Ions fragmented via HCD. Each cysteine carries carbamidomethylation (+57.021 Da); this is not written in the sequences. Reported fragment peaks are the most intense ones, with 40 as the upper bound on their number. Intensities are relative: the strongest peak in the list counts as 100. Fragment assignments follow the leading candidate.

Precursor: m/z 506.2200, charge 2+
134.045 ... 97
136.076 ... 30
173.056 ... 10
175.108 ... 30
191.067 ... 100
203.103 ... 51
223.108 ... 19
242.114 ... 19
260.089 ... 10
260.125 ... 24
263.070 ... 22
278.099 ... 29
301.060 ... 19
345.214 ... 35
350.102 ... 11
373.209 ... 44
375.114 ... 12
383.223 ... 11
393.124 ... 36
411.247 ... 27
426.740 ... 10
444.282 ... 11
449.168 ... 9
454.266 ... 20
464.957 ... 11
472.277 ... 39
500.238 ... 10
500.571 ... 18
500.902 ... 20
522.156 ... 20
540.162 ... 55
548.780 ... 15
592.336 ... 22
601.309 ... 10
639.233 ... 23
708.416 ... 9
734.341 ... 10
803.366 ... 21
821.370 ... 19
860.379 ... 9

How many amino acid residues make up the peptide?
10 amino acid residues.

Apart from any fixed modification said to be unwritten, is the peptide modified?
Affirmative: oxidation on M6.

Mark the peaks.
134.05 -> y1, 191.07 -> y2, 278.10 -> y3, 393.12 -> y4, 540.16 -> y5, 639.23 -> y6, 203.10 -> b2, 260.13 -> b3, 373.21 -> b4, 472.28 -> b5, 734.34 -> b7, 821.37 -> b8, 173.06 -> y2-H2O, 260.09 -> y3-H2O, 375.11 -> y4-H2O, 522.16 -> y5-H2O, 242.11 -> b3-H2O, 454.27 -> b5-H2O, 601.31 -> b6-H2O, 803.37 -> b8-H2O, 860.38 -> b9-H2O, 175.11 -> a2, 345.21 -> a4, 444.28 -> a5, 263.07 -> M[+15.9949]D internal, 350.10 -> M[+15.9949]DS internal, 449.17 -> VM[+15.9949]DS internal

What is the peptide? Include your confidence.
{"TTGIVM[+15.9949]DSGD": "99%"}

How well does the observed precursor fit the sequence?
The calculated value is m/z 506.2186, and the resulting error is +2.8 ppm.

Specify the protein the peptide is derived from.
Actin, cytoplasmic 2 (ACTG1, P63261), residues 148 to 157; it is shared, with other genes numbering 7.

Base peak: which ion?
The ion at m/z 191.067 is y2, corresponding to the last 2 residues (GD), charge 1+.